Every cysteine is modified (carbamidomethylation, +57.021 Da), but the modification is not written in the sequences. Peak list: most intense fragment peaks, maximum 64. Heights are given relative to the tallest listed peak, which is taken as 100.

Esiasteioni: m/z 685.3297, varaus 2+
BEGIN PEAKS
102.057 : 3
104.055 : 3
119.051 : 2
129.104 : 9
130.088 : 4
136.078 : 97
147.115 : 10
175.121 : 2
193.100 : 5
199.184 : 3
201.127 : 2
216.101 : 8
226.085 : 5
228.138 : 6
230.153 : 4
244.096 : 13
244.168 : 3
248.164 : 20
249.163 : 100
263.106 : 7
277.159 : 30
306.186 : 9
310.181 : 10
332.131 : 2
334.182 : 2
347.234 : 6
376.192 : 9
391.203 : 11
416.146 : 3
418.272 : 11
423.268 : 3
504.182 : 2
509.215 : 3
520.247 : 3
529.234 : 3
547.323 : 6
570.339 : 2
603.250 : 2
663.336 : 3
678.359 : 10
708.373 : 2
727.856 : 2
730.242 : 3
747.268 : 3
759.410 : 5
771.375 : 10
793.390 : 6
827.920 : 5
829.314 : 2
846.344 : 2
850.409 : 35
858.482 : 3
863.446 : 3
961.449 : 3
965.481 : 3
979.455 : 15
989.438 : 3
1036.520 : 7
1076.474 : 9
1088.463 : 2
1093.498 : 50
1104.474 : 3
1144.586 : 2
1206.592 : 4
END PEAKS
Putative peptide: YLNEGDMEAVTK
Match confidence: 0.99
Lower-ranked matches: nothing close
Elemental formula: C58H92N14O22S
Monoisotopic mass: 1368.6231 Da
Mass error: +15.8 ppm
Share of listed intensity explained: 78%
Fragment matches: {"E immonium": 102.057, "M immonium": 104.055, "y1-H2O": 129.104, "y1-NH3": 130.088, "Y immonium": 136.078, "y1": 147.115, "int(VT)": 201.127, "int(NE-CO)": 216.101, "int(NE-H2O)": 226.085, "int(LN)": 228.138, "y2-H2O": 230.153, "int(NE)": 244.096, "y2": 248.164, "a2": 249.163, "b2": 277.159, "int(MEA)": 332.131, "y3": 347.234, "b3": 391.203, "int(NEGD)": 416.146, "y4": 418.272, "b4": 520.247, "y6": 678.359, "y7": 793.390, "y8": 850.409, "y9-H2O": 961.449, "y9": 979.455, "y10-NH3": 1076.474, "y10": 1093.498, "b10-H2O": 1104.474, "y11": 1206.592}

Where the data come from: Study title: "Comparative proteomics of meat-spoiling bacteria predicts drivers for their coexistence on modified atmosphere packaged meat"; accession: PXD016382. Recorded for this sample: material: bacterial cells; medium: meat simulation medium; time: exponential growth phase. Proteolytic enzyme: trypsin. These are HCD spectra acquired on Q Exactive HF-X.